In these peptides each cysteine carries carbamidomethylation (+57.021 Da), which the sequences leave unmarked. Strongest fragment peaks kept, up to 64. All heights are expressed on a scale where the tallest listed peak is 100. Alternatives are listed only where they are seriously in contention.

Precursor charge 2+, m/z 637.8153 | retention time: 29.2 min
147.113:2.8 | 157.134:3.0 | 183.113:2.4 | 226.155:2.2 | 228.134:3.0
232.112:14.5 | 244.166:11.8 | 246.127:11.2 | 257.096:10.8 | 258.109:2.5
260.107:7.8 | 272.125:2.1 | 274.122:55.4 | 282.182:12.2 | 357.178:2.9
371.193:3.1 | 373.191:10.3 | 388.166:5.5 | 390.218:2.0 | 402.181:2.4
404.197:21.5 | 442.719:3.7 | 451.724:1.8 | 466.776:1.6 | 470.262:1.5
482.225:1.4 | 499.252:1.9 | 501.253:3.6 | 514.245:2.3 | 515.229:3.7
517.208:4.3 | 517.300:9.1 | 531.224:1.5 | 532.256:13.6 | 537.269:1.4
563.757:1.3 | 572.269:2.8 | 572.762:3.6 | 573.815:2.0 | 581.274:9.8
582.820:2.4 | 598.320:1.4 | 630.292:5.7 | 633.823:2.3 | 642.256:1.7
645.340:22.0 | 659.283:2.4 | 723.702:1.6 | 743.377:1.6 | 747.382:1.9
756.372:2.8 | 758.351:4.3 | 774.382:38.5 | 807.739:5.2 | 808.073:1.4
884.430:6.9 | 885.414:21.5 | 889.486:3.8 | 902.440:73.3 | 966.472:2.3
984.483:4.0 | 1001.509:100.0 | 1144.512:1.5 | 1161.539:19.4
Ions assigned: 147.113 is y1, 244.166 is y2, 404.197 is y3, 532.256 is y4, 645.340 is y5, 774.382 is y6, 902.440 is y7, 451.724 is y7^2, 1001.509 is y8, 1161.539 is y9, 581.274 is y9^2, 274.122 is b2, 373.191 is b3, 501.253 is b4, 630.292 is b5, 743.377 is b6, 226.155 is y2-18, 514.245 is y4-18, 515.229 is y4-17, 756.372 is y6-18, 884.430 is y7-18, 885.414 is y7-17, 442.719 is y7-18^2, 984.483 is y8-17, 1144.512 is y9-17, 572.269 is y9-18^2, 572.762 is y9-17^2, 246.127 is a2, 228.134 is int VQ, 232.112 is int CV-28, 258.109 is int QE, 260.107 is int CV, 357.178 is int VQE, 371.193 is int QEL, 388.166 is int CVQ, 402.181 is int LQC, 470.262 is int VQEL, 499.252 is int QELQ, 517.208 is int CVQE, 531.224 is int ELQC
Rank 1: ICVQELQCPK (prob. 0.99)
Theoretical neutral mass: 1273.6159 Da
Precursor mass error: +0.1 ppm
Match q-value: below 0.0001
Source protein: Fanconi anemia group J protein (BRIP1, Q9BX63)
Position in protein: 941-950
Measured neutral mass: 1273.616 Da

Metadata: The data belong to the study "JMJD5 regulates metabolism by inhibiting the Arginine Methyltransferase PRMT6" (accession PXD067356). The study covers Homo sapiens and Mus musculus. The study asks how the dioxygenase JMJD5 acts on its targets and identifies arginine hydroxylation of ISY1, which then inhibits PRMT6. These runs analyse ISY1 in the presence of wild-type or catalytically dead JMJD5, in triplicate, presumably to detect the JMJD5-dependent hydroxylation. The sample: genotype: JMJD5 catalytically dead mutant. Proteins were cut into peptides with trypsin. How were the spectra acquired? On Orbitrap Fusion Lumos, using HCD.